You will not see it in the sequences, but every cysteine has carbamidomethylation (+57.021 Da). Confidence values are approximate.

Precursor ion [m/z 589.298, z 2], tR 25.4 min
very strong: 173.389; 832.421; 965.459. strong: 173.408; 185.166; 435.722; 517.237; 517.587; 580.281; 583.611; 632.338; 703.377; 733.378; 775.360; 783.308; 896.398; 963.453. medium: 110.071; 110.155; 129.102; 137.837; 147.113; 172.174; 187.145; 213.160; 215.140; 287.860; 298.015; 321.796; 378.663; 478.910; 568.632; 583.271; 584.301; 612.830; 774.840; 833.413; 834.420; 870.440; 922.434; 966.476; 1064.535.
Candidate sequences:
- LTMEASAEVAR 0.90
Modifications: none
Calculated mass: 1176.5809 Da
Share of listed intensity explained: 24%
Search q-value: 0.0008
Protein match: Baseplate J-like protein (FEAC_09190, A0A0D8FY67)
Neutral mass: 1176.581 Da
Residues whose order the peaks leave open: L1-T2, S6-R11
Peak labels: 632.338 (y6), 703.377 (y7), 832.421 (y8), 963.453 (y9), 215.140 (b2), 187.145 (a2)

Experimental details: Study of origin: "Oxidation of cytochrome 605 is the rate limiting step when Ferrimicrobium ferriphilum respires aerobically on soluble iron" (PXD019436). The sample is from Ferrimicrobium acidiphilum DSM 19497. Sample details: run type: fraction series; strain: DSM 19497; material: cells; fraction: basic reverse phase fraction 05. Proteins were proteolysed with trypsin. The fragmentation method was HCD, and the measurements were made on Orbitrap Fusion.